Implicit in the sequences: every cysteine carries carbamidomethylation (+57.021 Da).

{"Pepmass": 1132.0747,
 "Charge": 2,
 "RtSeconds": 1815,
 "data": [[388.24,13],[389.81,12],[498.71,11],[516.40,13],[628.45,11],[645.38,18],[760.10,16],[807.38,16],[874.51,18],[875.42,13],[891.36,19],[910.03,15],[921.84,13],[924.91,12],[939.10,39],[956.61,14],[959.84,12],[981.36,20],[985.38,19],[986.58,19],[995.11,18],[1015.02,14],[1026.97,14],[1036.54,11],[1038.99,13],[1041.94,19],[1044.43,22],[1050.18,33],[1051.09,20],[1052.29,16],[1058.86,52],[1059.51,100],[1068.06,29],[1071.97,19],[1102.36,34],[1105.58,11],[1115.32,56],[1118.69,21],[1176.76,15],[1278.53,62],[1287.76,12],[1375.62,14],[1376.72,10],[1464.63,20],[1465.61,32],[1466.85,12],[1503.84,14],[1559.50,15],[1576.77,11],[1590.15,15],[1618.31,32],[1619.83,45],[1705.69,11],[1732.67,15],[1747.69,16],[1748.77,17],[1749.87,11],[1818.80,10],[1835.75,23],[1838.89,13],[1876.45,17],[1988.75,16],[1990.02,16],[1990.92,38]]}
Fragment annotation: y3 +LQK 388.24; y5 +EQ 645.38; y8 +RQD 1044.43; y9 +A 1115.32; y10 +Y 1278.53; y11 +W 1464.63; y14 +LEE 1835.75; b8 985.38; b11 +YAR 1375.62; b14 +QDE 1747.69; b14++ 874.51; b16 +QL 1988.75; b16++ 995.11; b17++ +Q 1059.51; y13-NH3 1705.69; y14-NH3 1818.80; b11 M+1 1376.72; b14 M+1 1748.77
Peptide candidates:
1. AVKELEEWYARQDEQLQK: confident, 99%
Mods: none
Chemical formula: C100H155N27O33
Precursor mass error: +3.0 ppm
Explained intensity: 35%
Cleavages seen: 11 of 17
Source protein: Clathrin light chain A (Clta, P08081)
Location: 139-156
Species: Rattus norvegicus
Neutral mass: 2262.135 Da
Order not fixed by the main ion series: A1-E4, L5-E7, Q12-D13

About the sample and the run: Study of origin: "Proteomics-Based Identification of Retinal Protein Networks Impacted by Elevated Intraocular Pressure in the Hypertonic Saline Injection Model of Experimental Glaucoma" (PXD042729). The sample comes from Rattus norvegicus. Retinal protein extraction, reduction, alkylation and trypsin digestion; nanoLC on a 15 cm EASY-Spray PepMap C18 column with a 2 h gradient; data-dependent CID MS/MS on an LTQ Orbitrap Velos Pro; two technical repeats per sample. Sample conditions: strain: Brown Norway; material: retina; health: ocular hypertension; treatment: hypertonic saline episcleral vein injection; time: 3 weeks after ocular hypertension. Protease for the digest: trypsin. Spectrometer: LTQ Orbitrap Velos. Fragments were measured at unit resolution, so match them within 0.5 m/z.